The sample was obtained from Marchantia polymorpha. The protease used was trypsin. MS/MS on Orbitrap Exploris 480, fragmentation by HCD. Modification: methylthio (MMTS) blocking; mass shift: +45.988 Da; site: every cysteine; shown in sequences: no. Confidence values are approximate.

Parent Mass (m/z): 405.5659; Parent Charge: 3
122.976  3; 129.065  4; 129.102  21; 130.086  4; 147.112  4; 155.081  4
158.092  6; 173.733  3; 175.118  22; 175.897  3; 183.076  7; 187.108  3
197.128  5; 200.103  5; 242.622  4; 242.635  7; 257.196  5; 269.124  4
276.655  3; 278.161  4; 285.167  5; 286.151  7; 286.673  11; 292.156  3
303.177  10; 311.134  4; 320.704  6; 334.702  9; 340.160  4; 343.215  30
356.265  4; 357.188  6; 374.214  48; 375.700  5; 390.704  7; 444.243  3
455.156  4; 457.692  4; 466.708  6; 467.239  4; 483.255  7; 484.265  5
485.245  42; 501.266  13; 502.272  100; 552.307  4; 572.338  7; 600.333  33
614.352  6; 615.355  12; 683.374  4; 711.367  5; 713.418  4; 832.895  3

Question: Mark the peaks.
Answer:
* 502.272 = y4
* 374.214 = y3
* 485.245 = y4-NH3
* 600.333 = b5
* 175.118 = y1
* 129.102 = b2++
* 501.266 = b4
* 615.355 = y5
* 303.177 = y2
* 572.338 = a5
* 483.255 = b4-H2O
* 286.151 = y2-NH3
* 357.188 = y3-NH3
* 158.092 = y1-NH3
* 484.265 = y4-H2O
* 285.167 = y2-H2O
* 257.196 = b2
* 200.103 = int(QA)
* 713.418 = b6
* 242.622 = b4-NH3++
* 292.156 = b5-NH3++

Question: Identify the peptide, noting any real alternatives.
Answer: KKEDVIQAQR, 99%

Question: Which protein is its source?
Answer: Uncharacterized protein (AXG93_3352s1030, A0A176VC18), residues 1039 to 1048 (other genes whose proteins hold it: 1).

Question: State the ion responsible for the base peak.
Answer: Ion y4 is the peak at m/z 502.272: the last 4 residues (QAQR), charge 1+.

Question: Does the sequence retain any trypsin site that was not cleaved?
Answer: The number of missed sites is 2: after K1 and K2.

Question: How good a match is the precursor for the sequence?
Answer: Error -1.7 ppm vs. calculated m/z 405.5666.